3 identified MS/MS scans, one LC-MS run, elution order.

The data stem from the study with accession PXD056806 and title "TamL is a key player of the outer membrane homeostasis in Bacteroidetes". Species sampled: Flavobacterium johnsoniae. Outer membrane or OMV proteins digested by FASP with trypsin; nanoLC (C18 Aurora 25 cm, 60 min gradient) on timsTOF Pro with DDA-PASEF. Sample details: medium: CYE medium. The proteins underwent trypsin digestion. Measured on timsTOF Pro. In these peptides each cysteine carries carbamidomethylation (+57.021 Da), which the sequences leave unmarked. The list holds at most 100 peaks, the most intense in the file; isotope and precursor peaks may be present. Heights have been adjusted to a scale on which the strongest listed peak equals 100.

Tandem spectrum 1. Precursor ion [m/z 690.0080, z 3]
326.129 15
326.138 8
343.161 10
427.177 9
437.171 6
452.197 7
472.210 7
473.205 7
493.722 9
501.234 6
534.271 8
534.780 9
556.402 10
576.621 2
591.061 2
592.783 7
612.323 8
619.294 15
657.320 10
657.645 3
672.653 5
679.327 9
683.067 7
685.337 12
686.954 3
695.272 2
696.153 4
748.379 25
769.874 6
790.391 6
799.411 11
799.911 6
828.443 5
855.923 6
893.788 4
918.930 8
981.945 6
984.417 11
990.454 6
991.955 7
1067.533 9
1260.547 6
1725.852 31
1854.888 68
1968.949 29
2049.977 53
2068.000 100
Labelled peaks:
* 326.138 = b3-NH3
* 343.161 = b3
* 472.210 = b4
* 501.234 = b9^2+
* 534.271 = y10^2+
* 612.323 = y11^2+
* 748.379 = y14^2+
* 790.391 = y15-NH3^2+
* 918.930 = y17-H2O^2+
* 1067.533 = y10
* 1725.852 = y16
* 1854.888 = y17
* 1968.949 = y18
* 2068.000 = parent
Peptide candidates:
1) VNEETNGTRPTTFTNTTGK, probability 0.90
Calculated monoisotopic mass: 2066.9869 Da | From protein: TonB-dependent receptor (Fjoh_0545, A5FMJ2) | Residues: 790-808 | Species: Flavobacterium johnsoniae | Order not fixed by the main ion series: N6-T8, P10-K19

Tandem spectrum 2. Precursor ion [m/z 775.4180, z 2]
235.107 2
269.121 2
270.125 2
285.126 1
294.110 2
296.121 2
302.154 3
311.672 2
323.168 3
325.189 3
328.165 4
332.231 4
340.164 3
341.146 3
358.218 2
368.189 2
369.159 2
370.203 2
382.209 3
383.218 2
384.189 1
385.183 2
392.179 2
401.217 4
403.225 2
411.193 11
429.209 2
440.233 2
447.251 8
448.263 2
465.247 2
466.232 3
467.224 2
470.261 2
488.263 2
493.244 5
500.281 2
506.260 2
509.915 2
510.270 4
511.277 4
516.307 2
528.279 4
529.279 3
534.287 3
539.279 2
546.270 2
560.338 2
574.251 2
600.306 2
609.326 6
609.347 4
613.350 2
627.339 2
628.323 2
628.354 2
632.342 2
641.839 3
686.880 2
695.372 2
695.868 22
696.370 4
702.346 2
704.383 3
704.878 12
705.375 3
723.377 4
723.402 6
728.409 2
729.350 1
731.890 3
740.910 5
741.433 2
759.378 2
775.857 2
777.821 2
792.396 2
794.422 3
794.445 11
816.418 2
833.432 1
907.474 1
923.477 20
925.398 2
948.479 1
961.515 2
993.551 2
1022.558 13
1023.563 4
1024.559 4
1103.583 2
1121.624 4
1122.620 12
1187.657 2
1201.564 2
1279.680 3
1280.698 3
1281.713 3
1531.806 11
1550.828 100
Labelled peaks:
* 328.165 = b4
* 332.231 = y3
* 401.217 = a5
* 411.193 = b5-H2O
* 429.209 = b5
* 447.251 = y4
* 500.281 = a6
* 510.270 = b6-H2O
* 528.279 = b6
* 560.338 = y5
* 609.326 = b7-H2O
* 627.339 = b7
* 695.372 = y13-H2O^2+
* 695.868 = y13-NH3^2+
* 696.370 = y13-NH3^2+ isotope
* 704.383 = y13^2+
* 723.402 = y6
* 794.445 = y7
* 923.477 = y8
* 1022.558 = y9
* 1023.563 = y9 isotope
* 1024.559 = y9 2nd isotope
* 1103.583 = b11
* 1121.624 = y10
* 1201.564 = b12-NH3
* 1279.680 = y12
Peptide candidates:
1) AAQGTVVEAYLDKGK, probability 0.99
Calculated monoisotopic mass: 1548.8148 Da | From protein: Translation initiation factor IF-2 (infB, A5FJF9) | Residues: 630-644 | Species: Flavobacterium johnsoniae | Order not fixed by the main ion series: K13-K15

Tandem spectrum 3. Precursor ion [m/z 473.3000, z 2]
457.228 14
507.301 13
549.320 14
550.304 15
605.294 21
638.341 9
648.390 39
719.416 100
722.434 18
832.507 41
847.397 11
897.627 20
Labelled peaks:
* 549.320 = y5
* 648.390 = y6
* 719.416 = y7
* 832.507 = y8
Peptide candidates:
1) IIAVGGIFR, probability 0.99
Calculated monoisotopic mass: 944.5807 Da | Order not fixed by the main ion series: G5-R9